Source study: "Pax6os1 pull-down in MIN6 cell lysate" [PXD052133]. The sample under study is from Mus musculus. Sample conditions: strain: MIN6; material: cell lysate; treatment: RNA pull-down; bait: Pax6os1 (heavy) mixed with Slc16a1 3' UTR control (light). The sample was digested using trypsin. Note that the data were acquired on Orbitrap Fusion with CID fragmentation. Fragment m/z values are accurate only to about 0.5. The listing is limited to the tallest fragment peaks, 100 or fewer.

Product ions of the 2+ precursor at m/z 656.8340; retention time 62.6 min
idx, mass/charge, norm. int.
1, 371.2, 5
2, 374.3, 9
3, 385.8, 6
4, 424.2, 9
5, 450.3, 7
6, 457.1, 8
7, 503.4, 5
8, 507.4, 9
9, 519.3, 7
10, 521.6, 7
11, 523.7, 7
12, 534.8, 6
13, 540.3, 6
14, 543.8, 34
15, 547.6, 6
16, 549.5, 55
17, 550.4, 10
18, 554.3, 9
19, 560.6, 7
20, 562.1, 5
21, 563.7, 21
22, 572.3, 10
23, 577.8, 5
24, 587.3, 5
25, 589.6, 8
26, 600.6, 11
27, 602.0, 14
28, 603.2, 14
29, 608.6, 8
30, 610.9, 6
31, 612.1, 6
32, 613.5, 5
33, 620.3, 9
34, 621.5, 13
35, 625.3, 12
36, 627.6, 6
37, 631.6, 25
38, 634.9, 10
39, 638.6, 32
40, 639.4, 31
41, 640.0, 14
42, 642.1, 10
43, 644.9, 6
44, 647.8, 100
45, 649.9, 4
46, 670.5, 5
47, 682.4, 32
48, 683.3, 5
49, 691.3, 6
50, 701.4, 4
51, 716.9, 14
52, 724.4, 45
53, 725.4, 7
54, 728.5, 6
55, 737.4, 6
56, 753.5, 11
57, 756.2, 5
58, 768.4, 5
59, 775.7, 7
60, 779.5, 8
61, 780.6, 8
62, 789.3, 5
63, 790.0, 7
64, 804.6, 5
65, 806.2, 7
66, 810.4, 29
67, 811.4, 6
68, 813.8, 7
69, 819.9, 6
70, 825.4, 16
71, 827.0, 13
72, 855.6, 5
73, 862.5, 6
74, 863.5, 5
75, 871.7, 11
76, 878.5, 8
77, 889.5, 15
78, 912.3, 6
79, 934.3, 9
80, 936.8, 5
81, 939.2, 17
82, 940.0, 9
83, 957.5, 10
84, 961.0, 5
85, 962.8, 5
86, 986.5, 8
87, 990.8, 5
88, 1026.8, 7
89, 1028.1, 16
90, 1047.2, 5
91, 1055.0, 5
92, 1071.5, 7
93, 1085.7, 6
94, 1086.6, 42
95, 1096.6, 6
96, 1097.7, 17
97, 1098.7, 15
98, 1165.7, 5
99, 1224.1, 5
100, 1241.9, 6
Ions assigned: 424.2 y4; 625.3 y6; 682.4 y7; 753.5 y8; 810.4 y9; 1086.6 y11; 543.8 y11^2; 600.6 y12^2; 374.3 b3; 503.4 b4; 889.5 b9; 986.5 b10; 670.5 b7-H2O; 647.8 p-H2O^2; 683.3 y7+i; 811.4 y9+i
Best candidate: LLFEGAGSNPGDK[+8.0142] (0.99)
Calculated monoisotopic mass: 1311.6550 Da; Error: -1.2 ppm; Bond coverage: 9 of 12